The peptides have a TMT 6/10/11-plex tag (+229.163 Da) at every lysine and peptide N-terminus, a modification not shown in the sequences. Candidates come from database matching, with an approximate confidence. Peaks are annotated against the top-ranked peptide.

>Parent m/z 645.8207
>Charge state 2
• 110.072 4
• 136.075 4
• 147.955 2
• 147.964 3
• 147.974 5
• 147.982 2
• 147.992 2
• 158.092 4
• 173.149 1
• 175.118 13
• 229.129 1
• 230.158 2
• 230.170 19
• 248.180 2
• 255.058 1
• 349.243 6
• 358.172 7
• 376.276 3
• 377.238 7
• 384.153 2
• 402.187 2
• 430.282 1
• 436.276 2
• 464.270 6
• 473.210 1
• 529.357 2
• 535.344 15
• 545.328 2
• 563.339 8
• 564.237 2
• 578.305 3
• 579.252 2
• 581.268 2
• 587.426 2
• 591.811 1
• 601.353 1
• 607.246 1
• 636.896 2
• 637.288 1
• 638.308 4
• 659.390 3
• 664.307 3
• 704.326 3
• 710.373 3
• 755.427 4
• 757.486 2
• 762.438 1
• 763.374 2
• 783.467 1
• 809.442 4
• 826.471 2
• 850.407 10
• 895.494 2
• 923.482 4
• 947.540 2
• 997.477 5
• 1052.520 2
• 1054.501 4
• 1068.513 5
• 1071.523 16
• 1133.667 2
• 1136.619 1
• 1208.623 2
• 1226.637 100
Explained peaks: 175.118 = y1 | 581.268 = y4 | 377.238 = b1 | 464.270 = b2 | 563.339 = b3 | 710.373 = b4 | 158.092 = y1-NH3 | 564.237 = y4-NH3 | 664.307 = y5-CH4SO | 763.374 = y6-CH4SO | 850.407 = y7-CH4SO | 545.328 = b3-H2O | 809.442 = b5-CH4SO | 923.482 = b6-CH4SO | 1052.520 = b7-CH4SO | 349.243 = a1 | 436.276 = a2 | 535.344 = a3 | 136.075 = Imm-Y | 230.170 = whole tag
Interpretation: FSVM[+15.9949]YNER [near certain]
Modifications: oxidation on M4; Chemical formula: C54[13C]4H88N13[15N]O17S; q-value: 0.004

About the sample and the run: The sample comes from Canis lupus familiaris. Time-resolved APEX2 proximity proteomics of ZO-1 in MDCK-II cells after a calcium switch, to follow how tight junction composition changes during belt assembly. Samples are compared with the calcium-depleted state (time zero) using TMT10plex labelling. Experimental condition: strain: MDCK-II. Proteolytic enzyme: trypsin. The spectra were recorded on Orbitrap Fusion Lumos.